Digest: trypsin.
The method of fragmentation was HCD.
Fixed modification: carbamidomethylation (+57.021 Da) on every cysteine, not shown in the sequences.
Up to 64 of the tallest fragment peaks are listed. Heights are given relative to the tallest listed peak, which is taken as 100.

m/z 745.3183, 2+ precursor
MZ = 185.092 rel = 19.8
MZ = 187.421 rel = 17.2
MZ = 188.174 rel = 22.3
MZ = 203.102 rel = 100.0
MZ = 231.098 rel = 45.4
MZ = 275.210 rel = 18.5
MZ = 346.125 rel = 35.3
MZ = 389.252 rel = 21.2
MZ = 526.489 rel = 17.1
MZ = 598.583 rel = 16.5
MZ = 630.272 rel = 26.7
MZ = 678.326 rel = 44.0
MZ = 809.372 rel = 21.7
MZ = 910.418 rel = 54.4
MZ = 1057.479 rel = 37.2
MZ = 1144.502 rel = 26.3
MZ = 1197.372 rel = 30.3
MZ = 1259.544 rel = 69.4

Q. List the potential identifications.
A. TEDSFTMCENKK
Estimated confidence: high, 99%

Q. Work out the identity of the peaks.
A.
203.102	a2
231.098	b2
275.210	y2
346.125	b3
389.252	y3
630.272	y10++
678.326	y5
809.372	y6
910.418	y7
1057.479	y8
1144.502	y9
1259.544	y10

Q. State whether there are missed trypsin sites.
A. 1 (after K11).

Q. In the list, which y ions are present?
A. y2, y3, y5, y6, y7, y8, y9 and y10.

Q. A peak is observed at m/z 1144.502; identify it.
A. At m/z 1144.502 the ion is y9, which denotes the last 9 residues (SFTMCENKK), charge 1+.